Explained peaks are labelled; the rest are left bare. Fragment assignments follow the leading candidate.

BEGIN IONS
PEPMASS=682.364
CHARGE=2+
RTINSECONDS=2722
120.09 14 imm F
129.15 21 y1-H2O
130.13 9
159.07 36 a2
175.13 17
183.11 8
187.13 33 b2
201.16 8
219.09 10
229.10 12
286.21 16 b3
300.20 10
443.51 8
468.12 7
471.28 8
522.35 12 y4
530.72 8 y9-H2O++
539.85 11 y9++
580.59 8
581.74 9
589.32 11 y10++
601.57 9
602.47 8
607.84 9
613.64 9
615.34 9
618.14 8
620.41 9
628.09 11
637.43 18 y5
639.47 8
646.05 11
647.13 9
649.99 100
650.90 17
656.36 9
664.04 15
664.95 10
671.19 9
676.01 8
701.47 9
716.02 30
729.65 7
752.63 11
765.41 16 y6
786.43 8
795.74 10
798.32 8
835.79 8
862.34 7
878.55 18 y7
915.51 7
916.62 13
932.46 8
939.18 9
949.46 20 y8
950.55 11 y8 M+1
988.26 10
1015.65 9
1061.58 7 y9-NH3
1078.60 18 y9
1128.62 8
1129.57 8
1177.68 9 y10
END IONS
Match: SVVEALKDNFNK, probability 0.99
Molecular formula: C60H98N16O20; Calculated mass: 1362.7143 Da; Explained intensity: 34%; Bond coverage: 7 of 11; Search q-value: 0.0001; Precursor neutral mass: 1362.713 Da

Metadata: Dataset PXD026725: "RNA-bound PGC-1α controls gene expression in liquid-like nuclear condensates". The sample was sourced from Mus musculus. The sample was digested using trypsin. MS2 resolution: low (0.5 m/z tolerance).